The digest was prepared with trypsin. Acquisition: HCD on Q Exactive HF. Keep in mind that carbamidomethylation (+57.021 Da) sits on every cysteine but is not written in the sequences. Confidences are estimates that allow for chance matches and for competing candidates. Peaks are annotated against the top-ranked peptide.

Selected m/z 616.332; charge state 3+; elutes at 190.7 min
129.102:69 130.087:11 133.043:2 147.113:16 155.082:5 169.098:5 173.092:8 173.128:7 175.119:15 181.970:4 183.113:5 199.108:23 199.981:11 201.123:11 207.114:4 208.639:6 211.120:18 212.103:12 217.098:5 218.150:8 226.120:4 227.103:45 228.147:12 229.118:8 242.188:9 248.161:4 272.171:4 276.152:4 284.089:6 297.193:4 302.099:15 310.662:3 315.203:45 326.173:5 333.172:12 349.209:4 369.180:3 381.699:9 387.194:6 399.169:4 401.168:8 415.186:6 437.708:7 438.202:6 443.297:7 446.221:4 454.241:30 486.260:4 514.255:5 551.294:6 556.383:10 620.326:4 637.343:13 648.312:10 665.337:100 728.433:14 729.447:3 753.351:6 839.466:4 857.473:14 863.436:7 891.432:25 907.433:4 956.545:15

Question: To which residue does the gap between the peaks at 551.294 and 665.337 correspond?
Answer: The gap is 114.043, which matches asparagine (N), residue mass 114.043.

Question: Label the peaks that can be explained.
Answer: 147.113 is y1+ +K, 218.150 is y2+ +A, 315.203 is y3+ +P, 443.297 is y4+ +K, 556.383 is y5+ +L, 728.433 is y7+ +GD, 857.473 is y8+ +E, 956.545 is y9+ +V, 228.147 is b2+ +AR, 454.241 is b4+ +PE, 551.294 is b5+ +P, 276.152 is b5++, 665.337 is b6+ +N, 333.172 is b6++, 381.699 is b7++ +P, 891.432 is b8+ +E, 446.221 is b8++, 129.102 is y1-H2O+, 130.087 is y1-NH3+, 201.123 is y2-NH3+, 297.193 is y3-H2O+, 839.466 is y8-H2O+, 211.120 is b2-NH3+, 648.312 is b6-NH3+, 437.708 is b8-NH3++, 637.343 is a6+, 863.436 is a8+, 169.098 is internal PA, 199.108 is internal PE-CO, 212.103 is internal PN, 227.103 is internal PE, 229.118 is internal EV, 242.188 is internal LK, 284.089 is internal EGD-H2O, 302.099 is internal EGD, 326.173 is internal PEV, 401.168 is internal VEGD, 415.186 is internal EVEG, 438.202 is internal PEPN

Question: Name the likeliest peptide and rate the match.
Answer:
* ARPEPNPEVEGDLKPAK	firm, 99%